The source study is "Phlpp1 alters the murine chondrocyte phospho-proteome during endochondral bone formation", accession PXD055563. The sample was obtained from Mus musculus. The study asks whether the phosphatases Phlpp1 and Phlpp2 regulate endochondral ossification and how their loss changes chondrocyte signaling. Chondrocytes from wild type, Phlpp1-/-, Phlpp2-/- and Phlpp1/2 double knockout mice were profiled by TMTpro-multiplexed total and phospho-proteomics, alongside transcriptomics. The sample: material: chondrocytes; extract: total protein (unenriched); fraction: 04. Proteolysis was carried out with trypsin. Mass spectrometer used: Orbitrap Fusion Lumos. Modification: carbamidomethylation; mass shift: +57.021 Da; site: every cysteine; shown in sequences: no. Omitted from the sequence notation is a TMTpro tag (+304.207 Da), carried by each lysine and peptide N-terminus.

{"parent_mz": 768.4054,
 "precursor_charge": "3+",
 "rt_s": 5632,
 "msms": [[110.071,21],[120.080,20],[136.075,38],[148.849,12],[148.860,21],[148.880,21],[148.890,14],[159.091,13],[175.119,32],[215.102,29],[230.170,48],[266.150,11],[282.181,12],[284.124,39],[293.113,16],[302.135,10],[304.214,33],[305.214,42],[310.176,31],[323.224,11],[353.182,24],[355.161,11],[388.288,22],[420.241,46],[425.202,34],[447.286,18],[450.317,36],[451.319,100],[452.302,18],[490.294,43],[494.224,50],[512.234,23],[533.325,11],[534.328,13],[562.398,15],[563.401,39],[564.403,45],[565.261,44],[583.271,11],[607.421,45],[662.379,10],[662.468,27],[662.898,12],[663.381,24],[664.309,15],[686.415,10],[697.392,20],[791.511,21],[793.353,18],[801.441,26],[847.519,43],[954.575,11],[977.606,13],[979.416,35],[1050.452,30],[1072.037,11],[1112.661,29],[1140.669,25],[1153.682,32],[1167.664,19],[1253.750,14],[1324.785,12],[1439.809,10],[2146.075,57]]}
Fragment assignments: y1 +R (175.12), y2 +K (607.42), y2++ (304.21), y6 (977.61), y7 +Y (1140.67), y8 +I (1253.75), y9 +A (1324.79), y9++ (662.90), y10 +D (1439.81), b1 +D (420.24), b3 +DE (664.31), b4 +E (793.35), b6 +AD (979.42), b7 +A (1050.45), imm(Y) (136.08), whole tag (305.21)
Likeliest peptide: DDEEADAIYAALDKR - very high, 99%
PTMs: only the fixed ones | Molecular formula: C87[13C]14H161N21[15N]4O35 | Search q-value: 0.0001 | Source protein: Pre-mRNA-processing factor 6 (Prpf6, Q91YR7) | Position in protein: 97-111 | Measured neutral mass: 2302.194 Da | Order taken from the database: D2-E3, A10-D13
Probable second peptide in the scan: GQPVDLSGMPPAPADLK (3+, m/z 767.76): y1 (451.32), b2 (490.29), y2 (564.40), b4 (686.42), b5 (801.44), y5 (847.52), y8 (1112.66)